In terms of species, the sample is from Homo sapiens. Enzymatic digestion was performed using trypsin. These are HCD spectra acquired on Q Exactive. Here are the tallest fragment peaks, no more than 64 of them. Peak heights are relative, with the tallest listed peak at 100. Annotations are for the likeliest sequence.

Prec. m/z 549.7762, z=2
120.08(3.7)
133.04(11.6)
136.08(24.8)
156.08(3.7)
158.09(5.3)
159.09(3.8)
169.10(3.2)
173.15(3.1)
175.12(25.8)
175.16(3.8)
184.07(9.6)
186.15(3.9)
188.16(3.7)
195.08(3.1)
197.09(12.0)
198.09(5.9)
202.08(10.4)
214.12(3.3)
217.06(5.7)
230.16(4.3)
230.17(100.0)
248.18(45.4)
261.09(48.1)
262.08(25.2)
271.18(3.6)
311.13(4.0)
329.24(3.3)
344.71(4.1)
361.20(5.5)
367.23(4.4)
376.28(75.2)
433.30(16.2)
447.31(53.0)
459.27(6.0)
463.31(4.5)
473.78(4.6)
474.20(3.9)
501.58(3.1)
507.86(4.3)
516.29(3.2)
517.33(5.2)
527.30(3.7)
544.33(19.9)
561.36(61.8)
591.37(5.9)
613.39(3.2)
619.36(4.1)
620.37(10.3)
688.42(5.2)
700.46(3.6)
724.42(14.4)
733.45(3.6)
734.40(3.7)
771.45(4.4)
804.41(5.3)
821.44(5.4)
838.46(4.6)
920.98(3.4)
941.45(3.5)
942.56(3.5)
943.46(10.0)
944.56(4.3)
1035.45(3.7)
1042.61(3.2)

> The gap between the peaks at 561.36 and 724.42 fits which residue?
A difference of 163.06 is observed; it matches tyrosine (Y), residue mass 163.06.

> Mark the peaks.
136.08 is Imm-Y | 197.09 is b(2)-CH4SO | 230.17 is tag ion | 261.09 is b(2) | 262.08 is int(M[+15.9949]N) | 311.13 is b(3)-CH4SO | 376.28 is y(1) | 447.31 is y(2) | 474.20 is b(4)-CH4SO | 544.33 is y(3)-NH3 | 561.36 is y(3) | 724.42 is y(4) | 821.44 is y(5)-NH3 | 838.46 is y(5)

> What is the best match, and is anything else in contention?
1. [+42.0106]-AM[+15.9949]NYNAK[+229.1629]	99%